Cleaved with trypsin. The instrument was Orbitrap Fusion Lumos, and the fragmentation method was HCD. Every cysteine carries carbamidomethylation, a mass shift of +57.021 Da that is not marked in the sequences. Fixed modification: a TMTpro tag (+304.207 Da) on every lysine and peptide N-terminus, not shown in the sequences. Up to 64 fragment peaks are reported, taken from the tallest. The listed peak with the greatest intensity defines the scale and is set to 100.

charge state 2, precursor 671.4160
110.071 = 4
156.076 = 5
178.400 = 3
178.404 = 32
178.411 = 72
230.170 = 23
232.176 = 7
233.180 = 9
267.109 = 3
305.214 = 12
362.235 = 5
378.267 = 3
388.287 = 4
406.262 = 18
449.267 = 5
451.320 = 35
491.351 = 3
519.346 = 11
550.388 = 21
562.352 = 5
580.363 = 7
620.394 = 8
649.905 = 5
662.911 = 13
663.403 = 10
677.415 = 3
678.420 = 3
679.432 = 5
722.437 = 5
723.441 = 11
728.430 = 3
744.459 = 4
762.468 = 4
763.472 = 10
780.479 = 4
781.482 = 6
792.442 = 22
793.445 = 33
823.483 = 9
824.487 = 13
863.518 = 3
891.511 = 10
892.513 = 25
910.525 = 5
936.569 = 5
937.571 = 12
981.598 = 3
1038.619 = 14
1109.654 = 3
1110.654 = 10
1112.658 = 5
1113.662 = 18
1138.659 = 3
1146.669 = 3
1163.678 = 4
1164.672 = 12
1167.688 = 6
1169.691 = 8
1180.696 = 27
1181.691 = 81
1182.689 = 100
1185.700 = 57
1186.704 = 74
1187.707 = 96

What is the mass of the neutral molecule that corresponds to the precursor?
Mass (neutral) 1340.817 Da, computed as (m/z − 1.00728) × 2.

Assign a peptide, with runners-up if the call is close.
TLTGDVK
Estimated confidence: secure, 98%

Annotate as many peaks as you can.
{"y1": 451.320, "y2": 550.388, "y4": 722.437, "y5": 823.483, "y6": 936.569, "b1": 406.262, "b2": 519.346, "b3": 620.394, "b4": 677.415, "b5": 792.442, "b6": 891.511, "a1": 378.267, "a2": 491.351, "a6": 863.518, "intact tag": 305.214}

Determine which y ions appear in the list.
y1, y2, y4, y5 and y6.

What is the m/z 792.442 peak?
The ion b5 gives the peak at m/z 792.442; it corresponds to the first 5 residues (TLTGD), charge 1+.

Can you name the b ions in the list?
b1, b2, b3, b4, b5 and b6.